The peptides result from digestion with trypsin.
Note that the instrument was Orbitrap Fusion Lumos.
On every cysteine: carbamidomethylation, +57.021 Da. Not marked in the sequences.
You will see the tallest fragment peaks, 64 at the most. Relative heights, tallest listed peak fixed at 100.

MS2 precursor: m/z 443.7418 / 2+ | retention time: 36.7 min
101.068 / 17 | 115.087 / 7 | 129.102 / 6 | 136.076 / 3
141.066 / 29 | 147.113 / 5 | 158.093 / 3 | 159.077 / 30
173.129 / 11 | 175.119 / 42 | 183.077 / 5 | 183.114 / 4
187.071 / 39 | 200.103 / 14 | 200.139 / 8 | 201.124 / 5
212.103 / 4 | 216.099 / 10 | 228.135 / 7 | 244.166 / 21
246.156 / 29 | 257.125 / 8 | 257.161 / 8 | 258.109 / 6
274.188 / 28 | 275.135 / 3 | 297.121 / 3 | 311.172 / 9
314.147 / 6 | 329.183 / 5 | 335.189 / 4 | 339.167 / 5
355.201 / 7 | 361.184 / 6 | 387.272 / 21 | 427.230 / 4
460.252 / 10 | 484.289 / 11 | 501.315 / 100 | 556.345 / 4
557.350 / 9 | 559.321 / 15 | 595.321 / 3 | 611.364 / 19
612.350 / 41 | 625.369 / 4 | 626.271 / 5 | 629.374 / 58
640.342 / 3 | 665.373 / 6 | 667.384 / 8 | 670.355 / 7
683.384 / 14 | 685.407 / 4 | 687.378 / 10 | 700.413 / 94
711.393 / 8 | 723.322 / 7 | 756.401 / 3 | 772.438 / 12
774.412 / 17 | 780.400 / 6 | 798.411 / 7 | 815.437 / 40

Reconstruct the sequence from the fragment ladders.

At charge 2+, a precursor m/z of 443.7418 gives a neutral mass of 885.469 Da.

y series | from C-terminus | start H2O + H+ (19.018):
y1 175.119: +156.101 = R
y2 274.188: +99.069 = V
y3 387.272: +113.084 = L/I
y4 501.315: +114.043 = N
y5 629.374: +128.059 = Q
y6 700.413: +71.039 = A
y7 815.437: +115.024 = D
Taking the last y ion from MH+ leaves 71.04 = A

b ions in order from the N-terminus, measured from a proton (1.007):
b ion 187.071: +186.064 = a gap, perhaps W, or A + D, or E + G
b ion 258.109: +71.038 = A

Sequence matched: ADAQNIVR (theoretical mass 885.467 Da). Caveat: nothing in these steps tells L from I.

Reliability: secure
Annotated peaks: {"y(1)-NH3": 158.093, "a(2)": 159.077, "y(1)": 175.119, "b(2)": 187.071, "internal AQ": 200.103, "internal NI-CO": 200.139, "internal NI": 228.135, "y(2)-NH3": 257.161, "b(3)": 258.109, "y(2)": 274.188, "internal AQN": 314.147, "y(3)": 387.272, "internal AQNI": 427.230, "y(4)-NH3": 484.289, "y(4)": 501.315, "y(5)-NH3": 612.350, "y(5)": 629.374, "y(6)-NH3": 683.384, "y(6)": 700.413, "y(7)-NH3": 798.411, "y(7)": 815.437}
Likely also present: LSQVVDAR, 2+, precursor 444.25. Ions: b(2) 201.124, y(2) 246.156, b(3) 329.183, y(3) 361.184, y(4) 460.252, y(5) 559.321, y(6) 687.378, y(7) 774.412